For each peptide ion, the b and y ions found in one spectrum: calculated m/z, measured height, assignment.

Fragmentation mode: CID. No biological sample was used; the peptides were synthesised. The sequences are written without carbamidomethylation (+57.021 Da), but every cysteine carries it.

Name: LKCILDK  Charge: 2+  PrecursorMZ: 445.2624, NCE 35
[
147.11 = 6 y1
242.19 = 14 b2
262.14 = 8 y2
375.22 = 7 y3
388.72 = 28 y6++
402.22 = 7 b3
488.31 = 9 y4
515.30 = 4 b4
628.39 = 5 b5
648.34 = 100 y5
743.41 = 16 b6
776.43 = 8 y6
]

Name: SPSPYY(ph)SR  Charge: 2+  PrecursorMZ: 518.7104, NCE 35
[
185.09 = 15 b2
262.15 = 3 y2
272.12 = 13 b3
334.63 = 8 y4++
383.15 = 38 y5++
426.67 = 100 y6++
475.19 = 18 y7++
505.18 = 9 y3
668.24 = 15 y4
765.30 = 82 y5
775.27 = 2 b6
852.33 = 26 y6
]

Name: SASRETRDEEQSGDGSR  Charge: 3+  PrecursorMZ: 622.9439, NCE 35
[
246.11 = 3 b3
262.15 = 2 y2
319.17 = 29 y3
353.66 = 12 y7++
394.70 = 2 b7++
418.18 = 7 y8++
434.20 = 23 y4
452.22 = 9 b8++
482.70 = 2 y9++
491.22 = 86 y5
516.74 = 41 b9++
531.25 = 2 b5
540.22 = 4 y10++
578.25 = 100 y6
581.26 = 89 b10++
618.27 = 6 y11++
645.29 = 46 b11++
668.79 = 58 y12++
688.81 = 45 b12++
706.31 = 66 y7
717.32 = 8 b13++
733.31 = 80 y13++
774.83 = 19 b14++
803.34 = 4 b15++
811.36 = 26 y14++
835.35 = 22 y8
846.86 = 25 b16++
854.88 = 55 y15++
903.43 = 4 b8
964.40 = 4 y9
1032.47 = 9 b9
1079.42 = 3 y10
1161.51 = 12 b10
]

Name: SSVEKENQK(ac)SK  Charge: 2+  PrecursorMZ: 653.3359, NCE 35
[
234.14 = 10 y2
274.14 = 5 b3
403.18 = 17 b4
404.25 = 19 y3
452.25 = 25 y7++
516.77 = 28 y8++
531.28 = 5 b5
532.31 = 11 y4
536.77 = 4 b9++
566.30 = 53 y9++
580.28 = 3 b10++
609.82 = 17 y10++
646.35 = 48 y5
660.32 = 9 b6
774.36 = 8 b7
775.39 = 100 y6
902.42 = 12 b8
903.49 = 67 y7
1032.53 = 35 y8
1072.53 = 22 b9
1131.60 = 6 y9
1159.56 = 15 b10
]

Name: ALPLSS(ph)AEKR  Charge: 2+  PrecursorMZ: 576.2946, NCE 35
[
175.12 = 2 y1
185.13 = 2 b2
282.18 = 1 b3
303.21 = 9 y2
395.27 = 1 b4
435.71 = 100 y7++
482.30 = 2 b5
484.23 = 87 y8++
503.29 = 1 y4
540.78 = 3 y9++
757.32 = 3 y6
849.38 = 2 b8
870.41 = 3 y7
967.46 = 5 y8
]

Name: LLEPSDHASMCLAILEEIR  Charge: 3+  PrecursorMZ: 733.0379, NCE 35
[
227.18 = 4 b2
288.20 = 12 y2
330.19 = 2 y5++
356.22 = 5 b3
386.73 = 3 y6++
396.70 = 1 b7++
417.25 = 10 y3
422.25 = 2 y7++
475.73 = 2 b9++
478.79 = 2 y8++
540.30 = 1 b5
546.29 = 65 y4
558.81 = 3 y9++
621.27 = 18 b11++
624.33 = 4 y10++
655.33 = 4 b6
659.37 = 68 y5
667.84 = 5 y11++
677.81 = 30 b12++
703.36 = 19 y12++
713.33 = 100 b13++
769.87 = 71 b14++
771.89 = 4 y13++
772.46 = 44 y6
792.39 = 6 b7
826.41 = 51 b15++
829.41 = 3 y14++
843.49 = 32 y7
863.43 = 2 b8
890.93 = 11 b16++
921.45 = 58 y16++
950.46 = 4 b9
955.46 = 29 b17++
956.58 = 15 y8
985.97 = 39 y17++
1012.00 = 25 b18++
1042.51 = 2 y18++
1081.50 = 3 b10
1116.61 = 3 y9
1241.53 = 2 b11
1354.61 = 1 b12
1425.65 = 4 b13
]

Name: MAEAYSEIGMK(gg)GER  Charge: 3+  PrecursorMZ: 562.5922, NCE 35
[
175.12 = 9 y1
203.08 = 14 b2
302.16 = 4 y4++
304.16 = 3 y2
332.13 = 8 b3
361.18 = 16 y3
367.68 = 3 y5++
396.20 = 15 y6++
403.16 = 7 b4
452.74 = 12 y7++
517.26 = 7 y8++
603.32 = 7 y4
642.31 = 45 y10++
653.26 = 2 b6
663.30 = 2 b11++
677.82 = 44 y11++
691.81 = 1 b12++
734.36 = 11 y5
742.35 = 100 y12++
756.33 = 2 b13++
777.86 = 63 y13++
782.30 = 7 b7
791.38 = 19 y6
895.39 = 2 b8
904.47 = 4 y7
952.41 = 2 b9
1120.54 = 2 y9
]

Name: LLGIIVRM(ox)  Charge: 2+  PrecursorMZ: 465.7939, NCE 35
[
166.05 = 4 y1
227.18 = 34 b2
284.20 = 16 b3
322.15 = 11 y2
352.71 = 4 y6++
383.27 = 1 b7++
397.28 = 39 b4
409.25 = 6 y7++
421.22 = 34 y3
510.36 = 17 b5
534.31 = 94 y4
609.43 = 7 b6
647.39 = 7 y5
704.41 = 100 y6
765.53 = 9 b7
817.50 = 2 y7
]

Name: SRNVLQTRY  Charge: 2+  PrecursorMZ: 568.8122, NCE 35
[
182.08 = 9 y1
244.14 = 9 b2
338.18 = 5 y2
340.69 = 9 y5++
358.18 = 9 b3
439.23 = 14 y3
447.25 = 5 y7++
457.25 = 18 b4
478.28 = 100 b8++
525.30 = 9 y8++
680.37 = 36 y5
698.39 = 32 b6
779.44 = 18 y6
799.44 = 14 b7
893.48 = 32 y7
955.54 = 9 b8
]

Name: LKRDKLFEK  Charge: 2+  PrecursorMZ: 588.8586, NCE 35
[
276.16 = 10 y2
377.75 = 2 b6++
390.22 = 2 y6++
398.29 = 7 b3
423.22 = 20 y3
451.28 = 24 b7++
468.27 = 7 y7++
513.31 = 51 b4
515.81 = 100 b8++
532.32 = 7 y8++
536.31 = 27 y4
641.41 = 20 b5
664.40 = 34 y5
754.49 = 29 b6
779.43 = 10 y6
901.56 = 44 b7
935.53 = 5 y7
1030.60 = 44 b8
]